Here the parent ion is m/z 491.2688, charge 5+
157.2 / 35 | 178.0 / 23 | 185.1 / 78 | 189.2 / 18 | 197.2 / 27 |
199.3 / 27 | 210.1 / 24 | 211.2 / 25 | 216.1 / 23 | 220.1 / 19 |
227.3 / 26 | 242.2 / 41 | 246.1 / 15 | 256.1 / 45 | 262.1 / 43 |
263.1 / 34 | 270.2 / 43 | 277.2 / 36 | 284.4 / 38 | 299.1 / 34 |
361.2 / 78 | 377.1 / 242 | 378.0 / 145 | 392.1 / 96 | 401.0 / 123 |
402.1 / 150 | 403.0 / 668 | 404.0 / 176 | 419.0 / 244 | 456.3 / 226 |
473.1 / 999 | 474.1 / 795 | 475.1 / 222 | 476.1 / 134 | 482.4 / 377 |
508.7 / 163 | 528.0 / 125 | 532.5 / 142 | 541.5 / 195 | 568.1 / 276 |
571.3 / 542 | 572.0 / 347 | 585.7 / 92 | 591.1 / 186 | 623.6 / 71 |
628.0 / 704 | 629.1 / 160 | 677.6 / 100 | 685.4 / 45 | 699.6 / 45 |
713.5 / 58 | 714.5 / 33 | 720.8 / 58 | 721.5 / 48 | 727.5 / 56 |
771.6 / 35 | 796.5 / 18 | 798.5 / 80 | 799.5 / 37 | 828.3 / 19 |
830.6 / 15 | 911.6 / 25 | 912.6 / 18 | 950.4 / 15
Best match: IALQDKEITSVLSNLHE[Carbamidomethyl]SNKR
Confidence: 30%
Alternatives: IALQDKEITSVLSNLH[Carbamidomethyl]ESNKR (25%); IALQDKEITSVLSNLHESNK[Carbamidomethyl]R (15%)
Fragment matches (first sequence):
b2	185.1
a3	270.2
y10^3	419.0
b8^2	456.3
y8^2	528.0
b5 or b10-18^2	541.5
y9^2	571.3
b11-18^2	591.1
y10^2	628.0
y11^2	677.6
y13^2	771.6
b7	798.5
b7 13C	799.5
b8	911.6
b8 13C	912.6

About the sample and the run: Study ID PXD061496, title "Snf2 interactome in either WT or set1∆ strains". Sample organism: Saccharomyces cerevisiae. Sample conditions: material: Snf2-GFP affinity purification; extract: GFP nanobody pull-down, in-gel trypsin digest. Protein cleavage by trypsin. The measurements were made on Orbitrap Fusion. Low-resolution MS/MS; allow 0.5 m/z on fragment masses.